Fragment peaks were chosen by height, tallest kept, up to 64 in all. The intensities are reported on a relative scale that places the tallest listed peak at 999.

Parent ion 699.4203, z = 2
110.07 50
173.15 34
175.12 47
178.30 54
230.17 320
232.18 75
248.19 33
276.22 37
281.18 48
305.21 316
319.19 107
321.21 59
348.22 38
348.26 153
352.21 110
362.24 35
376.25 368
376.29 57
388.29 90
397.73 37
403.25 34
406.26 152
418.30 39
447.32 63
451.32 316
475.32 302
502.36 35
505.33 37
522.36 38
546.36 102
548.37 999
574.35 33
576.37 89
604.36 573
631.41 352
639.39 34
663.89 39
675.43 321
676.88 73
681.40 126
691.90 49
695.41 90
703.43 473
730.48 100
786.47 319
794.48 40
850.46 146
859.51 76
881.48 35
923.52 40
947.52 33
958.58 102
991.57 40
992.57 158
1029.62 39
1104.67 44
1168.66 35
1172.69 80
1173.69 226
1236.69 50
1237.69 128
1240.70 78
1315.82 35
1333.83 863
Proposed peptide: [TMTpro]-AVEVM[Oxidation]PK[TMTpro] (0.99)
Modified residues: a TMTpro tag on the N-terminus, oxidation on M5 and a TMTpro tag on K7
Formula: C50[13C]14H110N10[15N]4O17S
Monoisotopic mass: 1396.8245 Da
Mass error: +1.1 ppm
Share of listed intensity explained: 58%
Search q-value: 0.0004
Measured neutral mass: 1396.826 Da
Order taken from the database: none
What each peak is: 305.21: cleaved tag | 348.26: a1 | 376.25: b1 | 447.32: a2 | 451.32: y1 | 475.32: b2 | 548.37: y2 | 576.37: a3 | 604.36: b3 | 631.41: y3-CH4SO | 675.43: a4 | 695.41: y3 | 703.43: b4 | 730.48: y4-CH4SO | 786.47: b5-CH4SO | 794.48: y4 | 850.46: b5 | 859.51: y5-CH4SO | 923.52: y5 | 947.52: b6 | 958.58: y6-CH4SO

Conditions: Sample organism: Mus musculus. The protease used was trypsin. The instrument was Orbitrap Fusion Lumos.